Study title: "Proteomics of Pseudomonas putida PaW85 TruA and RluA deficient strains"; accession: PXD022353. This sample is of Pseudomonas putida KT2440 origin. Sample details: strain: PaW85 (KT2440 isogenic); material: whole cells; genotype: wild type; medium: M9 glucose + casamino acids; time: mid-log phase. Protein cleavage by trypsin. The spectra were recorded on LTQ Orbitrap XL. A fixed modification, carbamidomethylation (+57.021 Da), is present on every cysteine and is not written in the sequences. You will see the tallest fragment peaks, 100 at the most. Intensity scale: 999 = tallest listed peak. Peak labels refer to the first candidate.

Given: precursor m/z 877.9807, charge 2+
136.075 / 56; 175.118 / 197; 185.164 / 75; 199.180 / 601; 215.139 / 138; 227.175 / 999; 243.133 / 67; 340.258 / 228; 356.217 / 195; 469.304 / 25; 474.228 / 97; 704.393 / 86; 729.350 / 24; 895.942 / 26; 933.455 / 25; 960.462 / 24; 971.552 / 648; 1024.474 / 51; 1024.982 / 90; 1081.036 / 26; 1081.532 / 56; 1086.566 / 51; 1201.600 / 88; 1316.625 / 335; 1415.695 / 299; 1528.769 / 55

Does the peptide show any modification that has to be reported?
No modification to report.

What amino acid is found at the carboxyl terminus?
Arginine, i.e. R.

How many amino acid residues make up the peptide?
The peptide has 16 residues.

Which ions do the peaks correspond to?
175.118 → y1
199.180 → a2
215.139 → int(LE-CO)
227.175 → b2
243.133 → int(LE)
340.258 → b3
356.217 → int(LLE)
704.393 → y6
971.552 → y9
1086.566 → y10
1201.600 → y11
1316.625 → y12
1415.695 → y13
1528.769 → y14

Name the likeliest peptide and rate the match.
1. ILIVDDDPGLSSLLER [confident]

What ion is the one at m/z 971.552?
That peak, m/z 971.552, is y9: the last 9 residues (PGLSSLLER), charge 1+.